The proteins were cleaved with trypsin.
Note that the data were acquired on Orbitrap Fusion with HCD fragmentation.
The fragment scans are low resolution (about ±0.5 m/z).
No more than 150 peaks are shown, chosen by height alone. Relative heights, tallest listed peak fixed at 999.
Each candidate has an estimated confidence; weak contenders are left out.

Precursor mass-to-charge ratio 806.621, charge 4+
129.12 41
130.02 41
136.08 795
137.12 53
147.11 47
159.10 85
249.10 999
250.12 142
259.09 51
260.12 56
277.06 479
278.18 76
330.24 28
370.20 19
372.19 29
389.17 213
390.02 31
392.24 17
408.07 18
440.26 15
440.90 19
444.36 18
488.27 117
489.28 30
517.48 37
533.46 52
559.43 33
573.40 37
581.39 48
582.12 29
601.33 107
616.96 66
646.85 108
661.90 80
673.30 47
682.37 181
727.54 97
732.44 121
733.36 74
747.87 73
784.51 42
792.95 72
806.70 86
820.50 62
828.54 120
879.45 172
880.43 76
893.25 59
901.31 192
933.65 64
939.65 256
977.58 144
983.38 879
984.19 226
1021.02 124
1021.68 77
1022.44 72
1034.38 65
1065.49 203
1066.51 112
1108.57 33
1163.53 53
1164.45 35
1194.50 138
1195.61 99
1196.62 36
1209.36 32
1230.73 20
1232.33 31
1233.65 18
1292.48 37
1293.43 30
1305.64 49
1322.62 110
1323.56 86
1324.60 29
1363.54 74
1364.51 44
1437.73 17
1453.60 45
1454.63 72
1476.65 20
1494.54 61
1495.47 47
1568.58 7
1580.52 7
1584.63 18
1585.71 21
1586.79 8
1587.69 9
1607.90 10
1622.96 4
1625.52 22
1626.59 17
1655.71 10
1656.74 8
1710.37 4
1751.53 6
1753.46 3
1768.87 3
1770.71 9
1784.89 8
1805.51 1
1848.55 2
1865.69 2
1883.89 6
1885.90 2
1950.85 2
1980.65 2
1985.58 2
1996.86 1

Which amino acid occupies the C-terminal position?
It is lysine (K).

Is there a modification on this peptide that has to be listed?
The answer is no.

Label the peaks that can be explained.
147.11 y1
389.17 y3
488.27 y4
601.33 y5
732.44 y6
879.45 y7
1065.49 y8
533.46 y8 2+
1322.62 y10
661.90 y10 2+
1453.60 y11
727.54 y11 2+
792.95 y12 2+
1655.71 y13
828.54 y13 2+
1784.89 y14
901.31 y22 3+
939.65 y23 3+
983.38 y24 3+
277.06 b2
1568.58 b13
1770.71 b15
130.02 y1-NH3
372.19 y3-NH3
1305.64 y10-NH3
259.09 b2-H2O
1034.38 b9-H2O
1163.53 b10-H2O
1292.48 b11-H2O
646.85 b11-H2O 2+
249.10 a2
1194.50 y9 or y19 2+
136.08 Imm-Y
159.10 Imm-W
489.28 y4 M+1
733.36 y6 M+1
880.43 y7 M+1
1066.51 y8 M+1
1323.56 y10 M+1
1656.74 y13 M+1

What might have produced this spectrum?
YLMDTGRNTEEEEAMMQEWFMLVNKK
How sure: almost certain, 99%

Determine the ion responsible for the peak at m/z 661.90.
The signal at m/z 661.90 corresponds to y10 2+, namely the last 10 residues (QEWFMLVNKK), charge 2+.

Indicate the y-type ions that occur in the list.
y1, y3, y4, y5, y6, y7, y8, y10, y11, y12, y13, y14, y22, y23 and y24.

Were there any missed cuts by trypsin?
2, on the C-terminal side of R7 and K25.

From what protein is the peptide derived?
EH domain-binding protein 1 (Ehbp1, Q69ZW3), residues 1101 to 1126.